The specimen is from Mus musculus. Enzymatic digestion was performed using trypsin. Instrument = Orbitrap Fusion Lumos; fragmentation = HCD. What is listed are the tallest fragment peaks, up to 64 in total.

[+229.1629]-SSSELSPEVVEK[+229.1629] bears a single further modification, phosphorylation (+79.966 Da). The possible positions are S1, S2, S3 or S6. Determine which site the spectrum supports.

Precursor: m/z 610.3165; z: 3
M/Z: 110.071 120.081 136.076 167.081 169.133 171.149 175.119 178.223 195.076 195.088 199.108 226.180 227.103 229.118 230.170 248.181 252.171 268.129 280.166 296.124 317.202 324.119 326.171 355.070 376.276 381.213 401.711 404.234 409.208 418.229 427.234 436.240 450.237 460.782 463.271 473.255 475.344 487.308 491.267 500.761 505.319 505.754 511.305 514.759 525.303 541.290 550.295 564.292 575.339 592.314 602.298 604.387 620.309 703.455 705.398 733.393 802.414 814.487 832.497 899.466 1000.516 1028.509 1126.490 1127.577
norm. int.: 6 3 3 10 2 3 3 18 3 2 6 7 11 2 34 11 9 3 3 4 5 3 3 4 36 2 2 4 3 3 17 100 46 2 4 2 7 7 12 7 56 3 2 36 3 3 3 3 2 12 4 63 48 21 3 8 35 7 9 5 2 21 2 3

The modification is located at S6, i.e. [+229.1629]-SSSELS[+79.9663]PEVVEK[+229.1629]. With the modification on S6 there is a fit to b3 at 491.267, b4 at 620.309 and b5 at 733.393; with it on S3 there is not. Putting the modification on S6 matches b3 at 491.267, b4 at 620.309 and b5 at 733.393; putting it on S2 does not. The ions b3 at 491.267, b4 at 620.309 and b5 at 733.393 fit S6 and not S1.

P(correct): 99%
Peak labels: 376.28: y1, 505.32: y2, 604.39: y3, 703.46: y4, 832.50: y5, 317.20: b1, 404.23: b2, 491.27: b3, 620.31: b4, 733.39: b5, 1126.49: b8, 487.31: y2-H2O, 814.49: y5-H2O, 473.26: b3-H2O, 602.30: b4-H2O, 802.41: b6-H3PO4, 899.47: b7-H3PO4, 1028.51: b8-H3PO4, 1127.58: b9-H3PO4, 463.27: a3, 592.31: a4, 705.40: a5, 199.11: int(PE-CO), 227.10: int(PE), 229.12: int(EV), 326.17: int(PEV), 230.17: intact tag